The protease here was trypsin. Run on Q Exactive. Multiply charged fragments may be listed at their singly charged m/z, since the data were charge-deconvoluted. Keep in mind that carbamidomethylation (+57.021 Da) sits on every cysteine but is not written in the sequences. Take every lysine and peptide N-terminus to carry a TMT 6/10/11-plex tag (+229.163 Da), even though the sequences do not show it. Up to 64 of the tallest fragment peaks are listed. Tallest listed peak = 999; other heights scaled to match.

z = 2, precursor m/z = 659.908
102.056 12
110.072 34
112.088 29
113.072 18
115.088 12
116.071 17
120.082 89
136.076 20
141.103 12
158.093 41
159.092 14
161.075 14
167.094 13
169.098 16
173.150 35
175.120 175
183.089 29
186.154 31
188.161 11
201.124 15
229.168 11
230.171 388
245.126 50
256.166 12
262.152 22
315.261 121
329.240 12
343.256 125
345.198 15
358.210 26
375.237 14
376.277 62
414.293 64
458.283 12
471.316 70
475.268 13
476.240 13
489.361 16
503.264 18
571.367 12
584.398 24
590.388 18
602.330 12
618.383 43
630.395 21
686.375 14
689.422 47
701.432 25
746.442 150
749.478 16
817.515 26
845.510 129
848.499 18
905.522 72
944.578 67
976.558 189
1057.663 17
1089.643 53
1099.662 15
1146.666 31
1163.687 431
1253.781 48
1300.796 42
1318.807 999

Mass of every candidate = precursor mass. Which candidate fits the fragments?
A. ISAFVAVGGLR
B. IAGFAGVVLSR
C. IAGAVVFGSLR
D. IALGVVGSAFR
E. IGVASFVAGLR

IAGFAGVVLSR, choice B.

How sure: almost certain, 99%
Assignments: immonium R-NH3 112.09, immonium F 120.08, y1-NH3 158.09, y1 175.12, tag ion 230.17, y2-NH3 245.13, internal GVV 256.17, y2 262.15, a1 315.26, b1 343.26, y3-NH3 358.21, y3 375.24, b2 414.29, b3 471.32, a4 590.39, b4 618.38, y6 630.40, b5 689.42, y7 701.43, b6 746.44, a7 817.52, b7 845.51, y8 848.50, y9 905.52, b8 944.58, y10 976.56, b9 1057.66, p 1318.81